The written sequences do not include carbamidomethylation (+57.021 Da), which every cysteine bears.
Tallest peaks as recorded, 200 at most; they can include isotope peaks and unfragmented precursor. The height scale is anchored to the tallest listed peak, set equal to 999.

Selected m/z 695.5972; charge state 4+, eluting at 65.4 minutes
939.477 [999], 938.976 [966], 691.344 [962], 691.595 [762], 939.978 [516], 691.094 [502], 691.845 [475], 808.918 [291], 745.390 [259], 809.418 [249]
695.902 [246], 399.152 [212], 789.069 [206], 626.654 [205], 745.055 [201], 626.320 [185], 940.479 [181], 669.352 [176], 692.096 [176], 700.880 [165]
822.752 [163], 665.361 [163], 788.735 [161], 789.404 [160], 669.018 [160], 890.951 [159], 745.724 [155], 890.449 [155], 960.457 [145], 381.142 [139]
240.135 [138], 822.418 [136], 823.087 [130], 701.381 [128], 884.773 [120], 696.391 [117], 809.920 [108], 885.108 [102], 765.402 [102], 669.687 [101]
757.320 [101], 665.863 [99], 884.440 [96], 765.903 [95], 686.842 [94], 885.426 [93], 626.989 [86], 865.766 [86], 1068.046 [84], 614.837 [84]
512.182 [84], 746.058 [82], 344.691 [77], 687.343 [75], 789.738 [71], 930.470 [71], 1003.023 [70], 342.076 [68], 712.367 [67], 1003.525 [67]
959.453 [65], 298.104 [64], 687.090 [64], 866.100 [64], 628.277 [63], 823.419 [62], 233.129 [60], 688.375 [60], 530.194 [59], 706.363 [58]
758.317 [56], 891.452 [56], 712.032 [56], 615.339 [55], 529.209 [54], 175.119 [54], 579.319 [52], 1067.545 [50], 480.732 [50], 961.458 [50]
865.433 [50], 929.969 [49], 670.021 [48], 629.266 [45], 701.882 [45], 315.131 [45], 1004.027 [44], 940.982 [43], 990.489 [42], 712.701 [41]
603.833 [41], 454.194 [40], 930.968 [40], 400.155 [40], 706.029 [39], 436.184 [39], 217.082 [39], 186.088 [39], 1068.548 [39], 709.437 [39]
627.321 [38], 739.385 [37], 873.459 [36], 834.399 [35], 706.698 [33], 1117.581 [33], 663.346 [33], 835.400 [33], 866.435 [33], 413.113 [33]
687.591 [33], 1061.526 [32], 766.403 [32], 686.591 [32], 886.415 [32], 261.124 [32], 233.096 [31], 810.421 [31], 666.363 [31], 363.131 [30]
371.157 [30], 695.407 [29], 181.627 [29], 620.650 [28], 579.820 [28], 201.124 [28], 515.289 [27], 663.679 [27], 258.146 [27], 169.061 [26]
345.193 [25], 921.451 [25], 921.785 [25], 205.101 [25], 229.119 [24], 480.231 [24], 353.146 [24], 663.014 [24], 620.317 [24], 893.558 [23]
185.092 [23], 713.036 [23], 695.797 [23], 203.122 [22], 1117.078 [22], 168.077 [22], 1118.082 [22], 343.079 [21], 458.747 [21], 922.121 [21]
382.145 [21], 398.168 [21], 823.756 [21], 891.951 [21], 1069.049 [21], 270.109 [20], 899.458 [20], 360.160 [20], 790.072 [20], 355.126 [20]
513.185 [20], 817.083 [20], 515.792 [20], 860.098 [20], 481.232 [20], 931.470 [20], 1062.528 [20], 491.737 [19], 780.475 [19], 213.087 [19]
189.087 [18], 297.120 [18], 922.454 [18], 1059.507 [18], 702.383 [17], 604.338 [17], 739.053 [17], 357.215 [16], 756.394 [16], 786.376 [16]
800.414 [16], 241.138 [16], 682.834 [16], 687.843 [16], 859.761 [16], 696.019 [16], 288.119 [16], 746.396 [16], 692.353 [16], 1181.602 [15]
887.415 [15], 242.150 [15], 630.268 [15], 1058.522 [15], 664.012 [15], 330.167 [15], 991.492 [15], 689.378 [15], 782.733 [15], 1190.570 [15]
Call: QGETMVEKPYSEATAQLIDEEVRR
Estimated probability: 0.99
Mass error: +3.7 ppm
Bond coverage: 19 of 23
Neutral mass: 2778.360 Da
Order not fixed by the main ion series: I18-D19, E20-R23
Interpreted peaks:
168.077 b2-H2O
169.061 b2-NH3
175.119 y1
186.088 b2
189.087 internal SE-CO
201.124 internal VE-CO
205.101 internal TM-CO
217.082 internal SE
229.119 internal VE
233.096 internal TM
233.129 internal PY-CO
240.135 internal EK-H2O
241.138 internal EK-H2O 13C
242.150 internal QL
258.146 internal EK
261.124 internal PY
270.109 internal GET-H2O
288.119 internal GET
297.120 b3-H2O
298.104 b3-NH3
315.131 b3
344.691 y5^2+
345.193 y5^2+ 13C
357.215 internal VEK
360.160 internal MVE
398.168 b4-H2O
399.152 b4-NH3
400.155 b4-NH3 13C
458.747 y7^2+
491.737 b9-H2O^2+
515.289 y8^2+
515.792 y8^2+ 13C
529.209 b5-H2O
530.194 b5-NH3
579.319 y9^2+
579.820 y9^2+ 13C
614.837 y10^2+
615.339 y10^2+ 13C
626.320 y16^3+
626.654 y16^3+ 13C
626.989 y16^3+ 13C2
627.321 y16^3+ 13C3
628.277 b6-H2O
629.266 b6-NH3
630.268 b6-NH3 13C
665.361 y11^2+
665.863 y11^2+ 13C
666.363 y11^2+ 13C2
669.018 y17^3+
669.352 y17^3+ 13C
669.687 y17^3+ 13C2
670.021 y17^3+ 13C3
688.375 y5
689.378 y5 13C
691.094 prec-H2O^4+
691.344 prec-NH3^4+
691.595 prec-NH3^4+ 13C
691.845 prec-NH3^4+ 13C2
692.096 prec-NH3^4+ 13C3
700.880 y12^2+
701.381 y12^2+ 13C
701.882 y12^2+ 13C2
702.383 y12^2+ 13C3
712.032 y18^3+
712.367 y18^3+ 13C
712.701 y18^3+ 13C2
713.036 y18^3+ 13C3
745.055 y19^3+
745.390 y19^3+ 13C
745.724 y19^3+ 13C2
746.058 y19^3+ 13C3
756.394 y13-H2O^2+
757.320 b7-H2O
758.317 b7-H2O 13C
765.402 y13^2+
765.903 y13^2+ 13C
766.403 y13^2+ 13C2
786.376 y6-NH3
788.735 y20^3+
789.069 y20^3+ 13C
789.404 y20^3+ 13C2
789.738 y20^3+ 13C3
808.918 y14^2+
809.418 y14^2+ 13C
809.920 y14^2+ 13C2
810.421 y14^2+ 13C3
822.418 y21^3+
822.752 y21^3+ 13C
823.087 y21^3+ 13C2
823.419 y21^3+ 13C3
865.433 y22^3+
865.766 y22^3+ 13C
866.100 y22^3+ 13C2
866.435 y22^3+ 13C3
884.440 y23^3+
884.773 y23^3+ 13C
885.108 y23^3+ 13C2
890.449 y15^2+
890.951 y15^2+ 13C
891.452 y15^2+ 13C2
891.951 y15^2+ 13C3
899.458 y7-NH3
929.969 y16-H2O^2+
930.470 y16-NH3^2+
930.968 y16-NH3^2+ 13C
931.470 y16-NH3^2+ 13C2
938.976 y16^2+
939.477 y16^2+ 13C
939.978 y16^2+ 13C2
940.479 y16^2+ 13C3
1003.023 y17^2+
1003.525 y17^2+ 13C
1004.027 y17^2+ 13C2
1067.545 y18^2+
1068.046 y18^2+ 13C
1068.548 y18^2+ 13C2
1069.049 y18^2+ 13C3
1117.078 y19^2+
1117.581 y19^2+ 13C
1118.082 y19^2+ 13C2

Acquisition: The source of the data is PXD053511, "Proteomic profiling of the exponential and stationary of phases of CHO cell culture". Species sampled: Cricetulus griseus. Conditions of this sample: strain: CHO-K1GS (non-antibody producing); material: cell pellet; medium: CD FortiCHO with 4 mM L-glutamine; treatment: cycloheximide before harvest; dose: 100 µg/ml for 5 min; time: 96 h (exponential phase). The protein sample was treated with trypsin for digestion. Mass spectrometer: Orbitrap Eclipse. Fragmentation method: HCD.